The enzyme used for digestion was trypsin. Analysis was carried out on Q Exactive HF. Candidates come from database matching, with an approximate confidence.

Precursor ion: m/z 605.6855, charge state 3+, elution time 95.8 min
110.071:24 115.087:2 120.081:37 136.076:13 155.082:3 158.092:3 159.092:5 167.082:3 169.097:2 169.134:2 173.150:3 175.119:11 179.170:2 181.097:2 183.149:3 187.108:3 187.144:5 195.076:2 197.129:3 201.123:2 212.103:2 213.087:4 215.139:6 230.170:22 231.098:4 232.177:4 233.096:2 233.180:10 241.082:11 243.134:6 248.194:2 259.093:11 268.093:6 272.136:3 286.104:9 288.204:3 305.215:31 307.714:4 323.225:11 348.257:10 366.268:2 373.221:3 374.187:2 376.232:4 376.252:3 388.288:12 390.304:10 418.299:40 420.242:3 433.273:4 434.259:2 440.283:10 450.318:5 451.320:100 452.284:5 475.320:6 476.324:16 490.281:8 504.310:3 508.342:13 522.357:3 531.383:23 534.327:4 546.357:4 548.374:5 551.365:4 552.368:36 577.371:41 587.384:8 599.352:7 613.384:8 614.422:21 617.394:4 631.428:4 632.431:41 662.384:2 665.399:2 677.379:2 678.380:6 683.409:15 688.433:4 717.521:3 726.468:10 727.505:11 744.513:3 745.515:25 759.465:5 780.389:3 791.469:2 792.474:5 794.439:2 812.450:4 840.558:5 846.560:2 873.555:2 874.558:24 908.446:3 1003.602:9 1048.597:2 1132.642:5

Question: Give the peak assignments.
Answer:
y1	451.320
y2	552.368
y3	683.409
y4	812.450
b1	418.299
b2	531.383
b3	632.431
b4	745.515
b5	874.558
b6	1003.602
b7	1132.642
y3-H2O	665.399
y4-H2O	794.439
b3-H2O	614.422
b4-H2O	727.505
a1	390.304
a4	717.521
a5	846.560
int(IT-CO)	187.144
int(IT-H2O)	197.129
int(IT)	215.139
int(EE-CO)	231.098
int(MT)	233.096
int(EE-H2O)	241.082
int(LE)	243.134
int(EE)	259.093
cleaved tag	305.215

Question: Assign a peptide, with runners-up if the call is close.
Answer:
* (tmtpro)-LITLEEEMTK(tmtpro), 0.99

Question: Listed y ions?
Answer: y1, y2, y3 and y4.